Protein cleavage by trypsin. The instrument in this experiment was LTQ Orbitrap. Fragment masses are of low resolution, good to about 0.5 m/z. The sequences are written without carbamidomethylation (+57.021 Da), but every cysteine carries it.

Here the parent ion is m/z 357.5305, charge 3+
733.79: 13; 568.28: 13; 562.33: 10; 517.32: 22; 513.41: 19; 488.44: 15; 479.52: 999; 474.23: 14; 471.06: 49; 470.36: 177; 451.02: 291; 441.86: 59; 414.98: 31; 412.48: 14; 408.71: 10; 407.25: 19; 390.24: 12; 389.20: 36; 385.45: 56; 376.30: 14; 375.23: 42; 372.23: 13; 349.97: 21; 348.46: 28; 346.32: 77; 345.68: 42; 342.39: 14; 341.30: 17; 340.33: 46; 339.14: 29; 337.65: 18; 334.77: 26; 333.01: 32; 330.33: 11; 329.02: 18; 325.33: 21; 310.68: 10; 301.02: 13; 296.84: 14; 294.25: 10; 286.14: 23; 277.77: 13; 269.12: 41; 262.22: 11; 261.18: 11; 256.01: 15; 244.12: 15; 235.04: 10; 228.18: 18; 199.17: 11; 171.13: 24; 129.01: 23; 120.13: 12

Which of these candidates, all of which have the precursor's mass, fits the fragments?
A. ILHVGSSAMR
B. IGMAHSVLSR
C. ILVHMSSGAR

Selected: B, IGMAHSVLSR.

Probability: 0.99
Peak assignments:
171.13,b2
349.97,y6^2+
375.23,y3
376.30,y3 M+1
385.45,y7^2+
451.02,y8^2+
470.36,y9-18^2+
479.52,y9^2+